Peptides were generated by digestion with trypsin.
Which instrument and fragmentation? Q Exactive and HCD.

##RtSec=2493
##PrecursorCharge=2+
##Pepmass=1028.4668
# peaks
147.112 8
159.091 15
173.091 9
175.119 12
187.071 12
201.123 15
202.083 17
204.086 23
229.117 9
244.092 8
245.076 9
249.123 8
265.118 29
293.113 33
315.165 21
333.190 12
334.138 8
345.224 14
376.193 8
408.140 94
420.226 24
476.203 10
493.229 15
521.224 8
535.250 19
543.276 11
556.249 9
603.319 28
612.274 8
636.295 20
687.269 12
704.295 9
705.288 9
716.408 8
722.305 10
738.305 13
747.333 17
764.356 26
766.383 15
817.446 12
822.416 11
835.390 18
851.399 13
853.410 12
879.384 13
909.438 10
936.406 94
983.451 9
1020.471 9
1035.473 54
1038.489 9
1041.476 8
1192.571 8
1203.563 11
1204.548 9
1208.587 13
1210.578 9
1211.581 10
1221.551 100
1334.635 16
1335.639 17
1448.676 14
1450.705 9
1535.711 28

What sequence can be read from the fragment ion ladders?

A neutral mass of 2054.919 Da follows from the precursor at m/z 1028.4668 with charge 2+.

y series read C-terminus first; origin at water plus a proton (19.018):
y1 147.112: +128.094 = K
y2 333.190: +186.078 = W
y3 420.226: +87.036 = S
y4 535.250: +115.024 = D
y5 636.295: +101.045 = T
y6 764.356: +128.061 = Q
y7 879.384: +115.028 = D
y8 936.406: +57.022 = G
y9 1035.473: +99.067 = V
y10 1221.551: +186.078 = W
y11 1334.635: +113.084 = L/I
y12 1448.676: +114.041 = N
y13 1535.711: +87.035 = S
End of the y ladder to MH+: 520.22 = unidentified residues

The b ions, taken from the N-terminus, build up from a proton (1.007):
b2 293.113: +292.106 = a gap (could be E + Y, in either order)
b3 408.140: +115.027 = D
b4 521.224: +113.084 = L/I
b6 722.305: +201.081 = a gap (could be N + S, in either order)

Putting the steps together: (292.106 Da)DLSNLWVGDQTDSWK. This is not a full sequence. Mass does not tell L from I, so L stands for either.

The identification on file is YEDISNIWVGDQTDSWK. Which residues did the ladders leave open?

YE accounts for the 292.106 gap (calc. 292.106).
Peptide mass: 2054.922 Da (calculated).

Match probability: 99%
What each peak is: 147.112 (y1); 333.190 (y2); 420.226 (y3); 535.250 (y4); 636.295 (y5); 764.356 (y6); 879.384 (y7); 936.406 (y8); 1035.473 (y9); 1221.551 (y10); 1334.635 (y11); 1448.676 (y12); 1535.711 (y13); 293.113 (b2); 408.140 (b3); 521.224 (b4); 722.305 (b6); 747.333 (y6-NH3); 265.118 (a2); 493.229 (a4); 201.123 (int(IS)); 202.083 (int(SN)); 229.117 (int(DI)); 244.092 (int(DQ)); 245.076 (int(ED)); 315.165 (int(ISN)); 159.091 (imm(W)); 1335.639 (y11 iso1)